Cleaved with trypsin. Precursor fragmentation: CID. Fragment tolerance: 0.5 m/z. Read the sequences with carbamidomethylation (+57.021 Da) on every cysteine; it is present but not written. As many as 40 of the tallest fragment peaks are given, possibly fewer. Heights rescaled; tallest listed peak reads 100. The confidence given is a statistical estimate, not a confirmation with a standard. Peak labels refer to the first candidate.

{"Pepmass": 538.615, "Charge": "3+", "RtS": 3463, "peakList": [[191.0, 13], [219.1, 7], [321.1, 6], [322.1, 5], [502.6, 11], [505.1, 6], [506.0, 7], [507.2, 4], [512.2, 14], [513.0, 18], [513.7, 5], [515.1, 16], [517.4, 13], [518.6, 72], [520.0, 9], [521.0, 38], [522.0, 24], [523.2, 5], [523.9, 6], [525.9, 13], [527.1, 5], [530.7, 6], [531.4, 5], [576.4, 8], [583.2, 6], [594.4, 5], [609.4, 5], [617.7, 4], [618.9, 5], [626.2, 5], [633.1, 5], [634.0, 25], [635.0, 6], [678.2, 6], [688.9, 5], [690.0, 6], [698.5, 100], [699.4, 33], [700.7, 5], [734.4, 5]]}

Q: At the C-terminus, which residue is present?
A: K, that is, lysine.

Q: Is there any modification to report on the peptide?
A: No modifications to list.

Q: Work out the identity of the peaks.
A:
191.0,a2
219.1,b2
512.2,y9^2+
515.1,y13^3+
576.4,y10^2+
583.2,y5
609.4,b11^2+
634.0,y11^2+
698.5,y12^2+
734.4,b13^2+

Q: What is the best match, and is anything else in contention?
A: AFEDELRGLDAHLK
How sure: firm
Alternatives: -